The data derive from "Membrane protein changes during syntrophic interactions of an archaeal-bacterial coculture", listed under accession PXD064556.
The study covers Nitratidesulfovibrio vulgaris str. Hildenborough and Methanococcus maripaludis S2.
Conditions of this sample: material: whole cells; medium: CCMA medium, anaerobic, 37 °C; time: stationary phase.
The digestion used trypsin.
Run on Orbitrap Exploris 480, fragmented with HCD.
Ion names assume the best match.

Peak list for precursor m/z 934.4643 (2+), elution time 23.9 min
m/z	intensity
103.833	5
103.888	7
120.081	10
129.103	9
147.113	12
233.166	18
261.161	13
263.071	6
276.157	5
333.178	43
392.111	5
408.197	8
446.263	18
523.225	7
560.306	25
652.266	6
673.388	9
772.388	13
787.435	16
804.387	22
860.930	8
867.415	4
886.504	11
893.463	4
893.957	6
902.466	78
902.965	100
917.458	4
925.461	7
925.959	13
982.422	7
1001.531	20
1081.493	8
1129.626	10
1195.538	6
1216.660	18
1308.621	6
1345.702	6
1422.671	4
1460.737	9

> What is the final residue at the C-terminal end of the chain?
K, that is, lysine.

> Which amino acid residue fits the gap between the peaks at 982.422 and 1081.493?
A residue mass of 99.068, that of valine (V), matches the observed gap of 99.071.

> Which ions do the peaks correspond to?
147.113 is y(1)+, 276.157 is y(2)+, 333.178 is y(3)+, 446.263 is y(4)+, 560.306 is y(5)+, 673.388 is y(6)+, 787.435 is y(7)+, 886.504 is y(8)+, 1001.531 is y(9)+, 1129.626 is y(10)+, 1216.660 is y(11)+, 1345.702 is y(12)+, 1460.737 is y(13)+, 804.387 is y(14)++, 860.930 is y(15)++, 261.161 is b(2)+, 408.197 is b(3)+, 523.225 is b(4)+, 652.266 is b(5)+, 982.422 is b(8)+, 1081.493 is b(9)+, 1195.538 is b(10)+, 1308.621 is b(11)+, 1422.671 is b(12)+, 129.103 is y(1)-H2O+, 772.388 is y(14)-CH4SO++, 233.166 is a(2)+, 902.466 is precursor-CH4SO++, 925.461 is precursor-H2O++, 263.071 is int M[Oxidation]D, 392.111 is int M[Oxidation]DE, 120.081 is F immonium, 902.965 is precursor-CH4SO++ M+1, 925.959 is precursor-H2O++ M+1

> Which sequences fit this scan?
FLM[Oxidation]DESKDVNINIGEK (prob. 99%)